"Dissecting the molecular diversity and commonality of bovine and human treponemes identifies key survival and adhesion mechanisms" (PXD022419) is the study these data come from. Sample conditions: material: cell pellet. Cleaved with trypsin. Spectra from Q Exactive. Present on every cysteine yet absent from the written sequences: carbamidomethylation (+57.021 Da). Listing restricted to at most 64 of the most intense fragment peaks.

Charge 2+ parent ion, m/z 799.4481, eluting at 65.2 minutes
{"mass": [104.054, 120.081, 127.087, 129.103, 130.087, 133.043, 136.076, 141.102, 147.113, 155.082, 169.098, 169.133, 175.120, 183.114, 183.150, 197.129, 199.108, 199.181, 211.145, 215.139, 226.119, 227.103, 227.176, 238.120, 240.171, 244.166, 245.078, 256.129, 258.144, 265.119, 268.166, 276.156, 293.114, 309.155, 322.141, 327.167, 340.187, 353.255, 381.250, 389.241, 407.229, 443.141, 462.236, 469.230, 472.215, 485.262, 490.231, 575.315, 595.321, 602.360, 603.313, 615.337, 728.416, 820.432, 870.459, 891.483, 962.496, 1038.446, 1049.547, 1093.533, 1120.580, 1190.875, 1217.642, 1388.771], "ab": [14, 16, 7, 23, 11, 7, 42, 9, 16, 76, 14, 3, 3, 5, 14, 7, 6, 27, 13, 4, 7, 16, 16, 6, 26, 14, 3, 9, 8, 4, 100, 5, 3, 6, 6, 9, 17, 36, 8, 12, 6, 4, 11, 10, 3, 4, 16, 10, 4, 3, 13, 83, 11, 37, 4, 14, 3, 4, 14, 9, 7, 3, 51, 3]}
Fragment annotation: y1 +K at 147.113, y2 +E at 276.156, y3 +L at 389.241, y5 +PE at 615.337, y6 +L at 728.416, y7 +Y at 891.483, y9 +SA at 1049.547, y10 +A at 1120.580, y11 +P at 1217.642, b2 +IP at 211.145, b3 +G at 268.166, b4 +L at 381.250, y1-H2O at 129.103, y1-NH3 at 130.087, y2-H2O at 258.144, a2 at 183.150, a3 at 240.171, a4 at 353.255, int(PG-CO) at 127.087, int(PA-CO) at 141.102, int(PG) at 155.082, int(PA) at 169.098, int(PE-CO) at 199.108, int(PE) at 227.103, int(PAS-H2O) at 238.120, int(PAS) at 256.129, int(SAY) at 322.141, int(PASA) at 327.167, int(LPE) at 340.187, int(PELE) at 469.230, int(PASAY) at 490.231, int(PASAYL) at 603.313, imm(Y) at 136.076
Possible peptides:
1) IPGLPASAYLPELEK (prob. 99%)
Elemental formula: C75H120N16O22 | Theoretical neutral mass: 1596.8763 Da | Matched intensity: 74% | Bonds covered: 11 of 14 | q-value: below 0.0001 | Neutral mass: 1596.882 Da | Order not shown by the fragments: I1-P2, S7-A8, P11-E12